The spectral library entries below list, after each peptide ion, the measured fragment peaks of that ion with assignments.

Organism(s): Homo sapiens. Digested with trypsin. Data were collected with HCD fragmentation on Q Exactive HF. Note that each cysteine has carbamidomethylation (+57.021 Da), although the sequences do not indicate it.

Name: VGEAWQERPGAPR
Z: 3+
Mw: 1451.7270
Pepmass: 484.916
| m/z | norm. int. | Ion |
| --- | --- | --- |
| 101.071 | 2 | immonium Q |
| 102.055 | 9 | immonium E |
| 110.072 | 10 |  |
| 112.087 | 2 | immonium R-NH3 |
| 129.102 | 13 | a2 |
| 147.113 | 2 |  |
| 157.097 | 14 | b2 |
| 159.091 | 11 | immonium W |
| 175.119 | 7 | y1 |
| 183.076 | 2 | internal EA-H2O |
| 187.071 | 6 | internal GE |
| 201.087 | 2 | internal EA |
| 209.140 | 7 |  |
| 237.134 | 4 |  |
| 255.145 | 4 | y2-NH3 |
| 258.109 | 4 | internal QE |
| 272.171 | 3 | y2 |
| 286.139 | 5 | b3 |
| 327.196 | 6 | y6²⁺ |
| 391.718 | 4 | y7²⁺ |
| 447.229 | 3 | y8-NH3²⁺ |
| 455.747 | 10 | y8²⁺ |
| 497.283 | 11 | y5 |
| 540.276 | 3 | y9-NH3²⁺ |
| 548.786 | 24 | y9²⁺ |
| 584.305 | 37 | y10²⁺ |
| 636.361 | 2 | y6-NH3 |
| 639.824 | 3 |  |
| 648.826 | 24 | y11²⁺ |
| 659.820 | 2 |  |
| 668.331 | 4 | y12-H2O²⁺ |
| 669.323 | 3 |  |
| 677.337 | 100 | y12²⁺ |
| 731.424 | 2 |  |
| 732.433 | 7 |  |
| 765.399 | 4 | y7-NH3 |
| 768.385 | 3 |  |
| 769.383 | 5 |  |
| 831.500 | 2 |  |
| 893.458 | 6 | y8-NH3 |
$$$$
Match confidence: almost certain, 99%

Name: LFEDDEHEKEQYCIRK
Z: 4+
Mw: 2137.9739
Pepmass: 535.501
| m/z | norm. int. | Ion |
| --- | --- | --- |
| 147.113 | 19 | y1 |
| 169.133 | 32 |  |
| 175.119 | 19 |  |
| 197.128 | 16 |  |
| 233.165 | 100 | a2 |
| 249.123 | 75 | internal FE-CO |
| 261.160 | 18 | b2 |
| 267.109 | 22 | internal EH |
| 277.119 | 25 | internal FE |
| 416.299 | 14 | y3 |
| 563.294 | 18 |  |
| 576.329 | 43 | y4 |
| 578.249 | 15 |  |
| 578.583 | 20 |  |
| 583.932 | 22 | y13³⁺ |
| 615.273 | 17 |  |
| 620.945 | 58 |  |
| 626.200 | 20 |  |
| 626.947 | 21 | y14³⁺ |
| 627.304 | 32 |  |
| 627.623 | 14 |  |
| 627.820 | 16 |  |
| 675.971 | 30 | y15³⁺ |
| 695.849 | 46 | y10²⁺ |
| 703.815 | 37 |  |
| 704.318 | 55 |  |
| 739.391 | 56 | y5 |
| 753.848 | 25 |  |
| 760.376 | 18 | y11²⁺ |
| 811.345 | 19 |  |
| 817.886 | 27 | y12²⁺ |
| 866.879 | 22 | y13-NH3²⁺ |
| 867.459 | 28 | y6 |
| 868.445 | 19 |  |
| 875.398 | 74 | y13²⁺ |
| 930.909 | 16 | y14-H2O²⁺ |
| 931.410 | 24 | y14-NH3²⁺ |
| 939.917 | 34 | y14²⁺ |
| 996.493 | 38 | y7 |
| 1124.592 | 22 | y8 |
$$$$
Match confidence: almost certain, 99%